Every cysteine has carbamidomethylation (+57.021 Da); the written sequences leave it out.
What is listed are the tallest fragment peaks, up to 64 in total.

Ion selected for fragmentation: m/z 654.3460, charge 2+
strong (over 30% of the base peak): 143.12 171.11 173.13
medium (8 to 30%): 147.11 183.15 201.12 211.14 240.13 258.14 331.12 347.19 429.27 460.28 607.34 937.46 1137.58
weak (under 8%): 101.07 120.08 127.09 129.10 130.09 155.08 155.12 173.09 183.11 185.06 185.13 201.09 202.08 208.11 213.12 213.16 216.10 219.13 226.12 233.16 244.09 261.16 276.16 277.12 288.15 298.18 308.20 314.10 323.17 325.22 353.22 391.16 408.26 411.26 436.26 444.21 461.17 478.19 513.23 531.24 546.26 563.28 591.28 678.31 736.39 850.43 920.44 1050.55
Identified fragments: immonium F 120.08; y1-H2O 129.10; y1-NH3 130.09; a2 143.12; y1 147.11; b2 171.11; AE-CO internal 173.09; IS-CO internal 173.13; IS-H2O internal 183.11; LA internal 185.13; AE internal 201.09; IS internal 201.12; SN internal 202.08; NE-CO internal 216.10; FL-CO internal 233.16; b3-H2O 240.13; NE internal 244.09; b3 258.14; FL internal 261.16; y2 276.16; EF internal 277.12; SLS internal 288.15; SNE internal 331.12; y3 347.19; b4-H2O 353.22; NEF internal 391.16; LSNE internal 444.21; y4 460.28; SNEF internal 478.19; y5 607.34; y6 736.39; y7 850.43; y8-NH3 920.44; y8 937.46; y9 1050.55; y10 1137.58
Leading candidate: GISLSNEFLAEK
Estimated probability: 99%
Modifications: none; Theoretical neutral mass: 1306.6769 Da; Mass error: +0.4 ppm; Explained intensity: 79%; Cleavages seen: 10 of 11; From protein: Nitrate/nitrite binding protein NrtA (nrtA, P38043); Position in protein: 151-162; Measured neutral mass: 1306.677 Da

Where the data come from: Taxonomy: Synechococcus elongatus PCC 7942 = FACHB-805. Recorded for this sample: strain: PCC 7942; material: isolated thylakoid membranes; genotype: wild type; medium: BG11; treatment: growth light (40 µmol photons m-2 s-1); time: 14 days. Enzyme: trypsin. The instrument used was Q Exactive.